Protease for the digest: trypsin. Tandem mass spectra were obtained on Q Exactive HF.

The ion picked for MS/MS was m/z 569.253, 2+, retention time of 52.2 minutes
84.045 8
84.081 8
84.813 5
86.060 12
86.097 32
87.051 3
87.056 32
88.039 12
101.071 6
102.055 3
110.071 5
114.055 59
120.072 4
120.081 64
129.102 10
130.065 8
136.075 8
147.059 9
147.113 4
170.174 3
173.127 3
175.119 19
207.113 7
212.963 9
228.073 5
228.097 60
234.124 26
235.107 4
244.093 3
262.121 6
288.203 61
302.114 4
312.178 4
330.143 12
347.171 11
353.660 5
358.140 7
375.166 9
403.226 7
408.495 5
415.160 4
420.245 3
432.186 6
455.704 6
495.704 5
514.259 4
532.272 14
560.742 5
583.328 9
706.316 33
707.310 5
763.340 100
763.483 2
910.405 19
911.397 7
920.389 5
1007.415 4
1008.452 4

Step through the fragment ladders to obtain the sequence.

The precursor has m/z 569.253 and charge 2+, which gives a neutral mass of 1136.491 Da.

y series, read from the C-terminus, beginning at water plus a proton (19.018):
y1 175.119: +156.101 = R
y2 288.203: +113.084 = L/I
y3 403.226: +115.023 = D
y4 532.272: +129.046 = E
y5 706.316: +174.044 = C(+71.04)
y6 763.340: +57.024 = G
y7 910.405: +147.065 = F
Step from the last y ion to MH+: 227.09 = a gap, left open

In the b series, reading runs from the N-terminus and begins at a proton (1.007):
b1 114.055: +113.048 = A with the terminal +42.01
b2 228.097: +114.042 = N
b3 375.166: +147.069 = F
b4 432.186: +57.020 = G

Peptide matched to the spectrum: [Acetyl]-ANFGC[Propionamide]EDLR, computed mass 1136.492 Da. These steps cannot tell L from I.

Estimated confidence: 0.99
What each peak is: [(84.045, "Imm-E-H2O"), (86.060, "a1"), (86.097, "Imm-L/I"), (87.056, "Imm-N"), (88.039, "Imm-D"), (102.055, "Imm-E"), (114.055, "b1"), (120.081, "Imm-F"), (175.119, "y1"), (228.097, "b2"), (288.203, "y2"), (347.171, "a3"), (353.660, "y5++"), (358.140, "b3-NH3"), (375.166, "b3"), (403.226, "y3"), (415.160, "b4-NH3"), (432.186, "b4"), (455.704, "y7++"), (514.259, "y4-H2O"), (532.272, "y4"), (560.742, "precursor-NH3++"), (706.316, "y5"), (763.340, "y6"), (910.405, "y7"), (1007.415, "y8-NH3")]